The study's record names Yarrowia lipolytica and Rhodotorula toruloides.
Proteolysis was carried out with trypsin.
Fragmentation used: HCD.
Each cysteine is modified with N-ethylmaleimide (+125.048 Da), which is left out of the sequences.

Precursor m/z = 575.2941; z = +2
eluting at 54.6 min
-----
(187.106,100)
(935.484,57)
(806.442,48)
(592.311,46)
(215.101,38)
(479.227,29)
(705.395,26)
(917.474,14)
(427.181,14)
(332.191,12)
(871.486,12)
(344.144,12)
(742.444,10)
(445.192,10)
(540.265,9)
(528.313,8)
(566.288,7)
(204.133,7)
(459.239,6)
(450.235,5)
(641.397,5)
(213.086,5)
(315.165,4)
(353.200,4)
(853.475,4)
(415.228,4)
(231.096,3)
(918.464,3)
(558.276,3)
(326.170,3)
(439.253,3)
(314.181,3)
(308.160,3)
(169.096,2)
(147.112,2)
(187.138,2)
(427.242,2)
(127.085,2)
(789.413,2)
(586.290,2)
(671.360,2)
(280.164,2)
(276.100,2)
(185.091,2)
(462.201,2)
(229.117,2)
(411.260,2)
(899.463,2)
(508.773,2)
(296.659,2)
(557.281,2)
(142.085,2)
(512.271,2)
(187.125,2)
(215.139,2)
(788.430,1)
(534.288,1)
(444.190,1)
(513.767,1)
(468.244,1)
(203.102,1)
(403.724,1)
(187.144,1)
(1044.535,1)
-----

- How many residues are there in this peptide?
  It has 10 residues.

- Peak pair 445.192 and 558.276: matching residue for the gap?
  Gap: 113.084 | Match: leucine or isoleucine (L/I) | Residue mass: 113.084

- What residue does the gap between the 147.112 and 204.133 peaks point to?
  The match is glycine (G): gap 57.021, residue mass 57.021.

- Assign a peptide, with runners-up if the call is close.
  DVETLLM(+15.99)QGK (prob. 0.99)

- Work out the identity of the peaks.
  187.106	a2
935.484	y8
806.442	y7
592.311	y5
215.101	b2
479.227	y4
705.395	y6
917.474	y8-H2O
427.181	b4-H2O
332.191	y3
871.486	y8-CH4SO
344.144	b3
742.444	y7-CH4SO
445.192	b4
540.265	b5-H2O
528.313	y5-CH4SO
566.288	precursor-H2O++
204.133	y2
459.239	y8-H2O++
641.397	y6-CH4SO
213.086	int ET-H2O
315.165	y3-NH3
353.200	y6++
415.228	y4-CH4SO
231.096	int ET
918.464	y8-NH3
558.276	b5
314.181	y3-H2O
147.112	y1
789.413	y7-NH3
671.360	b6
276.100	int M(+15.99)Q
462.201	y4-NH3
229.117	int VE
508.773	y9-H2O++
296.659	y5++
215.139	int TL
788.430	y7-H2O
468.244	y8++
203.102	int ET-CO
403.724	y7++
187.144	int TL-CO

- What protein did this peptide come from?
  60S ribosomal protein l32 (Rt10032_c19g6132, A0A511KQC5, Rhodotorula toruloides), residues 80 to 89; it is shared, with other genes numbering 1.

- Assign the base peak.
  For m/z 187.106, the assignment is a2: the first 2 residues (DV), charge 1+, minus CO.